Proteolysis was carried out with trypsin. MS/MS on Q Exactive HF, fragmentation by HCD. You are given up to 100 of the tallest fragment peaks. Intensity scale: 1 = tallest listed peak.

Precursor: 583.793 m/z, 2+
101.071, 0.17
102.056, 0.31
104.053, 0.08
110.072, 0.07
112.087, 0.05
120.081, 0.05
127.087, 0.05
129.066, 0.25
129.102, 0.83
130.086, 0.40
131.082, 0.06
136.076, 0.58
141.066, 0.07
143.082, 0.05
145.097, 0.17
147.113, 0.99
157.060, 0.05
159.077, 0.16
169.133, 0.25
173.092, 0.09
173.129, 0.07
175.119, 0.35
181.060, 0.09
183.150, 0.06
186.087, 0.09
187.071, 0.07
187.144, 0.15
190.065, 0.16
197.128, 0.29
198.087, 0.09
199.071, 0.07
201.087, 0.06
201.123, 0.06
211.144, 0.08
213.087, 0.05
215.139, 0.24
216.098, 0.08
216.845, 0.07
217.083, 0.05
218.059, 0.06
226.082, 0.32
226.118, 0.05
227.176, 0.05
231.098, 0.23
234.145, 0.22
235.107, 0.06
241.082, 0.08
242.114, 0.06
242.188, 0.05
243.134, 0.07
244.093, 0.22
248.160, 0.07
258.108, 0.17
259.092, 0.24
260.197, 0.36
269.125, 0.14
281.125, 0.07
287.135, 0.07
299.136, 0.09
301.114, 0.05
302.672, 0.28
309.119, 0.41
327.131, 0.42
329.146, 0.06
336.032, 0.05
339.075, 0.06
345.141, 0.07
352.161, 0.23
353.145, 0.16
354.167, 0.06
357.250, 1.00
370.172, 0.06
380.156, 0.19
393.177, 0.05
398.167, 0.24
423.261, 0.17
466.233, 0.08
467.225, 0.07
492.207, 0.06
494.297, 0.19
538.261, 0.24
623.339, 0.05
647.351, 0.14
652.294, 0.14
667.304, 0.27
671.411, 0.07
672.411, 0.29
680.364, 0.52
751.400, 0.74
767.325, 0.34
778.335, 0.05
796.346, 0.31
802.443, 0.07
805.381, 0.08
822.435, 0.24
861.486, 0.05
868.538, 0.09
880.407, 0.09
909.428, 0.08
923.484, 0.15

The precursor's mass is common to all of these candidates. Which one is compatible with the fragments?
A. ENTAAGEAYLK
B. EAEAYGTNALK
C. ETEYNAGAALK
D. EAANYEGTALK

A, ENTAAGEAYLK. Matches (b and y ions) = 11 for A, 3 for B, 3 for C and 3 for D.

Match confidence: 90%
Ions assigned: y1 at 147.113 | y2 at 260.197 | y3 at 423.261 | y4 at 494.297 | y5 at 623.339 | y6 at 680.364 | y7 at 751.400 | y8 at 822.435 | y9 at 923.484 | b2 at 244.093 | b3 at 345.141 | y1-H2O at 129.102 | y1-NH3 at 130.086 | y2-H2O at 242.188 | b2-H2O at 226.082 | b3-H2O at 327.131 | b4-H2O at 398.167 | a1 at 102.056 | a2 at 216.098 | internal-AGE at 258.108 | internal-NTA-H2O at 269.125 | internal-NTA at 287.135 | internal-AAGE at 329.146 | imm. Y at 136.076